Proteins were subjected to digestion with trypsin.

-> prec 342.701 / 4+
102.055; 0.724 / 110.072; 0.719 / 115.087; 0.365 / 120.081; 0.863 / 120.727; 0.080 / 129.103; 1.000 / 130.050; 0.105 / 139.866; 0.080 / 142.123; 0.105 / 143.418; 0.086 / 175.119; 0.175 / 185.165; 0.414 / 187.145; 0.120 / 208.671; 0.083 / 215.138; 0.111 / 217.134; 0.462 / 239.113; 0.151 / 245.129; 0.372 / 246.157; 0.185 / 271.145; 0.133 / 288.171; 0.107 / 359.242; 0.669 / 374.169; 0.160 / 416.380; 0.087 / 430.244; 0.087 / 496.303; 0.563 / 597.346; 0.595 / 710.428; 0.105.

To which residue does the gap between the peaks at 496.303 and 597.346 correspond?
The interval measures 101.043 and matches threonine (T), residue mass 101.048.

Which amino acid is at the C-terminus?
R, arginine.

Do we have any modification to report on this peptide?
No reportable modification.

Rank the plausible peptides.
GKPFEVLTHLAR, 0.99

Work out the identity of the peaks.
- y1, 175.119
- y2, 246.157
- y3, 359.242
- y4, 496.303
- y5, 597.346
- y6, 710.428
- b4, 430.244
- b5-H2O^2, 271.145
- int(LT-CO), 187.145
- int(LT), 215.138
- int(PF-CO), 217.134
- int(TH), 239.113
- int(PF), 245.129
- int(PFE), 374.169
- E immonium, 102.055
- H immonium, 110.072
- F immonium, 120.081